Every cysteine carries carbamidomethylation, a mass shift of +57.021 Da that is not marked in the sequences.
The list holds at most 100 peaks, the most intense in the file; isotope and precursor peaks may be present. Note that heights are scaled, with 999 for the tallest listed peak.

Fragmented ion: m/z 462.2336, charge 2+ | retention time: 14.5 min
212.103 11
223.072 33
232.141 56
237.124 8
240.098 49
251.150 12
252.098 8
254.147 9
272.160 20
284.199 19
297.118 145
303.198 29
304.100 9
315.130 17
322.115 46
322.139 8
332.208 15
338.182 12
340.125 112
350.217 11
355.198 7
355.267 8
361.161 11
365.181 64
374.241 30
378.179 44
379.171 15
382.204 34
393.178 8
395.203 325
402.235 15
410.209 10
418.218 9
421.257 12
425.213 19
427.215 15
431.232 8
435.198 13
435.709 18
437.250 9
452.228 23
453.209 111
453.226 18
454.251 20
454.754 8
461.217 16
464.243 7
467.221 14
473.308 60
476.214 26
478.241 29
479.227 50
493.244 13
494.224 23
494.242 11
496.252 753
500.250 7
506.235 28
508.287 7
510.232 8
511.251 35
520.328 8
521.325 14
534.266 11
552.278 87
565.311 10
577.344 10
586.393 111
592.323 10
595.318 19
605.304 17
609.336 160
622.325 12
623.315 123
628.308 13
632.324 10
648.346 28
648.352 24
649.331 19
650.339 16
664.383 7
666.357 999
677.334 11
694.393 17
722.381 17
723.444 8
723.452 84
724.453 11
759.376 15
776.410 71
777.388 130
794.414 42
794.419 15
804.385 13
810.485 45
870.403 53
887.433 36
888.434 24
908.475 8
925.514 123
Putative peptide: EQGLTYGR
Est. probability: 99%
Next best: none found
Mods: none; Monoisotopic mass: 922.4508 Da; Precursor error: +1.9 ppm; Backbone bonds with an ion: 6 of 7; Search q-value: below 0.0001; From protein: Large ribosomal subunit protein bL20 (rplT, Q57AE2); Position in protein: 71-78; Measured neutral mass: 922.453 Da; Residues the ladder does not order: G7-R8
Fragment matches: {"232.141": "y2", "240.098": "b2-H2O", "272.160": "internal GLT", "297.118": "b3-H2O", "315.130": "b3", "322.139": "internal TYG", "378.179": "y3-NH3", "395.203": "y3", "410.209": "b4-H2O", "453.226": "p-H2O++", "478.241": "y4-H2O", "479.227": "y4-NH3", "496.252": "y4", "511.251": "b5-H2O", "609.336": "y5", "648.346": "y6-H2O", "649.331": "y6-NH3", "650.339": "y6-NH3 13C", "666.357": "y6", "776.410": "y7-H2O", "777.388": "y7-NH3", "794.414": "y7"}

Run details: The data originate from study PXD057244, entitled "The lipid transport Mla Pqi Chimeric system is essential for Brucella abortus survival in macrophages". The specimen is from Brucella abortus. Recorded for this sample: material: cell lysate; extract: Strep-tag affinity pull-down of MpcA (MagStrep XT beads). Peptides were generated by digestion with trypsin. The data come from timsTOF Pro.